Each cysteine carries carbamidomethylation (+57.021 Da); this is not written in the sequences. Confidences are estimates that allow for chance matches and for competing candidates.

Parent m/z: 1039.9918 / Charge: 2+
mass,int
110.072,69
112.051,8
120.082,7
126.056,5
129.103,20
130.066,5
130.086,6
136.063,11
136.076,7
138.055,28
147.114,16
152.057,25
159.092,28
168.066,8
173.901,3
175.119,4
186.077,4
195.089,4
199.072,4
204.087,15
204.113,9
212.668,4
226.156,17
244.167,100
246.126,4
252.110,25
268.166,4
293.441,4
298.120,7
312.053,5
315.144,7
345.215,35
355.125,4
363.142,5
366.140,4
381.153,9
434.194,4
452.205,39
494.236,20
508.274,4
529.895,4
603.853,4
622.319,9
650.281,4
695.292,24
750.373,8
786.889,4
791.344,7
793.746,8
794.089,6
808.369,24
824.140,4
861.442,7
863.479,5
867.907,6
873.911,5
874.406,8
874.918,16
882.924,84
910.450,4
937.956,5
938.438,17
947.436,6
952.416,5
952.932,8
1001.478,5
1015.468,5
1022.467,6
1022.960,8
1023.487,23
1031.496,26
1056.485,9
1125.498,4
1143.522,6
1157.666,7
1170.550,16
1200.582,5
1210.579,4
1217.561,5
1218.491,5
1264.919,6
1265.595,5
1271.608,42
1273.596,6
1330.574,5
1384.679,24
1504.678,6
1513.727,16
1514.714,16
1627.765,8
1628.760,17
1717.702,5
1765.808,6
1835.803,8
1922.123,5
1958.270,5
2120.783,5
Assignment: WQHNEITFCIQNYTPK 0.99
PTMs: only the fixed ones; Molecular formula: C94H135N25O27S; Calculated monoisotopic mass: 2077.9680 Da; Error: +0.5 ppm; Matched intensity: 67%; Taxon: Homo sapiens; Precursor neutral mass: 2077.969 Da
Ions assigned: imm. H at 110.07, imm. F at 120.08, y(1)-H2O at 129.10, y(1)-NH3 at 130.09, imm. Y at 136.08, y(1) at 147.11, imm. W at 159.09, y(2)-H2O at 226.16, y(2) at 244.17, internal HN at 252.11, b(2)-NH3 at 298.12, b(2) at 315.14, y(3) at 345.22, internal HNE-H2O at 363.14, internal HNE at 381.15, b(3)-H2O at 434.19, b(3) at 452.21, internal HNEI at 494.24, y(4) at 508.27, y(5) at 622.32, b(5) at 695.29, y(6) at 750.37, b(6)-NH3 at 791.34, b(6) at 808.37, y(7) at 863.48, y(14)-H2O++ at 873.91, y(14)-NH3++ at 874.41, y(14)++ at 882.92, y(15)-H2O++ at 937.96, y(15)-NH3++ at 938.44, y(8) at 1023.49, p-NH3++ at 1031.50, b(8) at 1056.49, y(9) at 1170.55, y(10) at 1271.61, y(11) at 1384.68, y(12) at 1513.73, y(13) at 1627.77, b(14) at 1835.80

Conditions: This one is from Homo sapiens. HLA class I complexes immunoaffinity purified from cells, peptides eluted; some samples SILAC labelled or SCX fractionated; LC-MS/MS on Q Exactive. Sample details: material: cells; extract: HLA class I bound peptides (immunoprecipitation); fraction: SCX fraction 3. Precursors were fragmented using HCD.